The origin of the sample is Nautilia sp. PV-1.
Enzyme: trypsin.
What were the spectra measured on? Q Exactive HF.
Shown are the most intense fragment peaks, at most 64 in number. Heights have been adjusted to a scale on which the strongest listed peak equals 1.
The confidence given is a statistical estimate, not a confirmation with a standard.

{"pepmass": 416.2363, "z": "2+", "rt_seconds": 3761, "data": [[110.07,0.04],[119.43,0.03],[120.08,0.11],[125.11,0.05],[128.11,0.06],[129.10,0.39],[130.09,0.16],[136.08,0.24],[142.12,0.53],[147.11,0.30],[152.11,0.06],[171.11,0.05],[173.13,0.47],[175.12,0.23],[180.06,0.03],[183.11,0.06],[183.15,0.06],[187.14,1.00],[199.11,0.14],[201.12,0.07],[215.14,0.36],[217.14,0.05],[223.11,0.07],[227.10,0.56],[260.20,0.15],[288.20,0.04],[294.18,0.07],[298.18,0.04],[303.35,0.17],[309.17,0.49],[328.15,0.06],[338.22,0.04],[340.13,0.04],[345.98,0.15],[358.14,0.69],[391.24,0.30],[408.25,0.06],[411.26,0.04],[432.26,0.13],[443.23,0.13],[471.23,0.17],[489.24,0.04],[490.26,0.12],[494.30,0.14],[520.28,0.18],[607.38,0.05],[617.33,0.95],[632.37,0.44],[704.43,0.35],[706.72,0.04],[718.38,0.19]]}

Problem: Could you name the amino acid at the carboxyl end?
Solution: The residue is lysine (K).

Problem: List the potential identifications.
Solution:
1. ITPEMLK, very strong

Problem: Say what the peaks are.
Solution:
ion	m/z
y_1	147.11
y_2	260.20
y_3	391.24
y_4	520.28
y_5	617.33
y_5²⁺	309.17
y_6	718.38
b_2	215.14
y_1-H2O	129.10
y_1-NH3	130.09
b_3-H2O	294.18
a_2	187.14
int TPE	328.15
int PEM-H2O	340.13
int PEM	358.14
int PEML	471.23

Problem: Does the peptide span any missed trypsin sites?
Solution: Zero missed sites.

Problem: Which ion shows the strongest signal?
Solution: m/z 187.14 is labelled a_2, which refers to the first 2 residues (IT), charge 1+, minus CO.

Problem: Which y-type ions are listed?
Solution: y1, y2, y3, y4, y5 and y6.

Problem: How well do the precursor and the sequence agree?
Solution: Taking 416.2359 as the calculated m/z, the error equals +1.0 ppm.